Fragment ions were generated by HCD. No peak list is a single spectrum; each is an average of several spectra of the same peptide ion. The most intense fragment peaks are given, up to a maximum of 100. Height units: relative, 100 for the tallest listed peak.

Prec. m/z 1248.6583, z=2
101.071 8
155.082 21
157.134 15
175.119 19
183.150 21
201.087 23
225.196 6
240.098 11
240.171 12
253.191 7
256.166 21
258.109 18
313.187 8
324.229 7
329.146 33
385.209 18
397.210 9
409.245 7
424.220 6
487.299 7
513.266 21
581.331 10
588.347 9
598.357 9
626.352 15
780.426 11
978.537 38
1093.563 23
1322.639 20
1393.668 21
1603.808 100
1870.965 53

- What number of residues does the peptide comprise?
  Number of residues: 26.

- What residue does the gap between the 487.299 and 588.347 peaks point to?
  The spacing of 101.048 matches threonine (T), whose residue mass is 101.048.

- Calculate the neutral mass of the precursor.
  Applying (m/z − 1.00728) × 2 yields 2495.302 Da.

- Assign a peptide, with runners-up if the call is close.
  ALAEQLPGIPIAGGDDFGSVTAGLAR, very strong, 99%

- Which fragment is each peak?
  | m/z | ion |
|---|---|
| 175.119 | y1+ |
| 487.299 | y5+ |
| 588.347 | y6+ |
| 978.537 | y10+ |
| 1093.563 | y11+ |
| 1322.639 | y14+ |
| 1393.668 | y15+ |
| 1603.808 | y17+ |
| 1870.965 | y20+ |
| 256.166 | b3+ |
| 385.209 | b4+ |
| 513.266 | b5+ |
| 626.352 | b6+ |
| 780.426 | b8+ |
| 157.134 | a2+ |
| 598.357 | a6+ |
| 155.082 | int. PG |
| 201.087 | int. AE |
| 240.098 | int. EQ-H2O |
| 258.109 | int. EQ |
| 313.187 | int. AGLA |
| 324.229 | int. IPI |
| 329.146 | int. AEQ |
| 101.071 | imm(Q) |

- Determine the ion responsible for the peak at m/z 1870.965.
  Peak at m/z 1870.965, assigned y20+: the last 20 residues (PGIPIAGGDDFGSVTAGLAR), charge 1+.

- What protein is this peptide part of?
  Uncharacterized chaperone protein YegD (yegD, P36928), residues 418 to 443.